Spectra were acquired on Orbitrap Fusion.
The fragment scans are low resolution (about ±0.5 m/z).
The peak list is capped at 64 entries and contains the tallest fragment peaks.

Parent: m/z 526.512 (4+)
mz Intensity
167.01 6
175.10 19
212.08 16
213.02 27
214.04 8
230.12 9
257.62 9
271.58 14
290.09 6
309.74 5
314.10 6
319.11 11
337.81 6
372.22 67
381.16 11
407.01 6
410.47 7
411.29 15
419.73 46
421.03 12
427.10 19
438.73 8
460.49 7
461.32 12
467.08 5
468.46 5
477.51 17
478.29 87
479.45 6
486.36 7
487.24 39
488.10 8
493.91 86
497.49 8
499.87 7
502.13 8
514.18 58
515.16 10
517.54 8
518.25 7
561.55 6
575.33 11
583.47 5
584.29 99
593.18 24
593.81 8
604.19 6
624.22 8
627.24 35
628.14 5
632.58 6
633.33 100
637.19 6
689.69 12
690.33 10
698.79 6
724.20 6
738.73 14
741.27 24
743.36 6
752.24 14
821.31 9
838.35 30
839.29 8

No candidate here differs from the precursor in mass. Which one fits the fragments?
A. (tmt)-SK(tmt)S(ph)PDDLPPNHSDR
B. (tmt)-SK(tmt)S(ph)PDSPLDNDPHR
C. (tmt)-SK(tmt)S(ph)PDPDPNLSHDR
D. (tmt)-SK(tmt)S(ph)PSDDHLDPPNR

Answer: C, (tmt)-SK(tmt)S(ph)PDPDPNLSHDR.

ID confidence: very likely
Fragment ions:
633.33,b(7)^2+
584.29,b(7)-H3PO4^2+
478.29,b(5)-H3PO4^2+
372.22,b(3)-H3PO4^2+
514.18,y(4)
419.73,y(7)^2+
627.24,y(5)
838.35,y(7)
741.27,y(6)
175.10,y(1)
427.10,y(3)
477.51,y(8)^2+ or y(12)^3+
738.73,b(9)^2+
421.03,b(4)-H3PO4^2+ or b(3)^2+
690.33,b(9)-H3PO4^2+
515.16,y(4) isotope
257.62,y(4)^2+
821.31,y(7)-NH3
624.22,b(7)-H2O^2+
839.29,y(7) isotope
314.10,y(5)^2+
337.81,b(2)^2+
290.09,y(2)
743.36,b(3)-H3PO4
628.14,y(5) isotope